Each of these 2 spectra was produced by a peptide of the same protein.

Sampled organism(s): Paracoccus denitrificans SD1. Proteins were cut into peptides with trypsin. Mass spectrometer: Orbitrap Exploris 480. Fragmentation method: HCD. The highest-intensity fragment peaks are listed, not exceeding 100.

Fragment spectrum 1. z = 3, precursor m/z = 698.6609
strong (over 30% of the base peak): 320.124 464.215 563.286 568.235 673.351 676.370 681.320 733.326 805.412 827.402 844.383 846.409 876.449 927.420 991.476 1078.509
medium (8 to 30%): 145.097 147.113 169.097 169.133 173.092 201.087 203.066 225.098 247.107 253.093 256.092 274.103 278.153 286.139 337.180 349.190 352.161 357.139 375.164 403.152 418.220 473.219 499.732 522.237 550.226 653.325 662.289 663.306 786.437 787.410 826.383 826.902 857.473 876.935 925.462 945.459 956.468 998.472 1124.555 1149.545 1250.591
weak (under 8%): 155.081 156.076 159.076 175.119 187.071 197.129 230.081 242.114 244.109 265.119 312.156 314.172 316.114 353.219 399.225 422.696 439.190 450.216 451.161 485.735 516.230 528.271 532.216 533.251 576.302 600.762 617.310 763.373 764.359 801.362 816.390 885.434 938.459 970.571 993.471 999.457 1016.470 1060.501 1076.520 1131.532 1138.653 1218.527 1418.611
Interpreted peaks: 147.11 is y1 +K, 278.15 is y2 +M, 349.19 is y3 +A, 464.22 is y4 +D, 563.29 is y5 +V, 676.37 is y6 +I, 805.41 is y7 +E, 876.45 is y8 +A, 991.48 is y9 +D, 1078.51 is y10 +S, 1149.55 is y11 +A, 1250.59 is y12 +T, 253.09 is b2 +N(+0.98)H, 352.16 is b3 +V, 439.19 is b4 +S, 568.24 is b5 +E, 681.32 is b6 +I, 844.38 is b7 +Y, 422.70 is b7^2, 473.22 is b8^2 +T, 1016.47 is b9 +A, 1218.53 is b11 +SD, 1418.61 is b13 +AE, 1060.50 is y10-H2O, 1131.53 is y11-H2O, 550.23 is b5-H2O, 663.31 is b6-H2O, 927.42 is b8-H2O, 499.73 is b9-H2O^2, 600.76 is b11-H2O^2, 225.10 is a2, 653.33 is a6, 816.39 is a7, 145.10 is TA-CO internal, 155.08 is TA-H2O internal, 159.08 is AS internal, 173.09 is TA internal, 187.07 is DA internal, 201.09 is AE internal, 203.07 is SD internal, 247.11 is YT-H2O internal, 256.09 is ASD-H2O internal, 265.12 is YT internal, 274.10 is ASD internal, 286.14 is VDA internal, 314.17 is AEI internal, 316.11 is DAE internal, 399.23 is IVDA internal
Rank 1: N(+0.98)HVSEIYTASDAEIVDAMK 0.98

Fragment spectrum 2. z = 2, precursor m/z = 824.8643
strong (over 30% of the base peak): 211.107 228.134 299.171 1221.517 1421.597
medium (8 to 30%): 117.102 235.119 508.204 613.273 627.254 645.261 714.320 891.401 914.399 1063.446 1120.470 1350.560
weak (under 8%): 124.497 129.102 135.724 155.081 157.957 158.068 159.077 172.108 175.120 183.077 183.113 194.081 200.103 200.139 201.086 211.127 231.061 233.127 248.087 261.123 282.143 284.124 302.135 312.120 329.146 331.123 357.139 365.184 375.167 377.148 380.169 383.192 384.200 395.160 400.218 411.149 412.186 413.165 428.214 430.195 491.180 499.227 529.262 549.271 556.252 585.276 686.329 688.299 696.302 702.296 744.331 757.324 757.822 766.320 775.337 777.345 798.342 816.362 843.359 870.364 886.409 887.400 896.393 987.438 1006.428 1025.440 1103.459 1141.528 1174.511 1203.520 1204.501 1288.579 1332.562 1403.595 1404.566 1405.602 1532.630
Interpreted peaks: 248.09 is y2 +ND, 411.15 is y3 +Y, 508.20 is y4 +P, 645.26 is y5 +H, 744.33 is y6 +V, 891.40 is y7 +F, 1006.43 is y8 +D, 1063.45 is y9 +G, 1120.47 is y10 +G, 1221.52 is y11 +T, 1350.56 is y12 +E, 1421.60 is y13 +A, 775.34 is y14^2 +Q, 228.13 is b2 +VQ, 299.17 is b3 +A, 428.21 is b4 +E, 529.26 is b5 +T, 1141.53 is b11, 231.06 is y2-NH3, 491.18 is y4-NH3, 627.25 is y5-H2O, 1204.50 is y11-NH3, 1403.60 is y13-H2O, 1404.57 is y13-NH3, 702.30 is y13-H2O^2, 1532.63 is y14-NH3, 766.32 is y14-H2O^2, 211.11 is b2-NH3, 282.14 is b3-NH3, 987.44 is b10-NH3, 200.14 is a2, 400.22 is a4, 159.08 is TG internal, 172.11 is QA-CO internal, 183.08 is AE-H2O internal, 200.10 is QA internal, 201.09 is AE internal, 233.13 is PY-CO internal, 235.12 is HP internal, 261.12 is PY internal, 284.12 is AET-H2O internal, 302.14 is AET internal, 329.15 is QAE internal, 331.12 is TGGD internal, 375.17 is PYN internal, 377.15 is GGDF internal, 384.20 is FVH internal, 430.20 is QAET internal, 499.23 is DFVH internal
Rank 1: VQAETGGDFVHPYND 0.99

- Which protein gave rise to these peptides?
  beta-hydroxyaspartate dehydratase (bhcB, A1B8Z2).

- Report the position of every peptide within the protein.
  VQAETGGDFVHPYND (136-150), NHVSEIYTASDAEIVDAMK (247-265).

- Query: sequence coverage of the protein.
  A total of 34 of 315 residues (11%).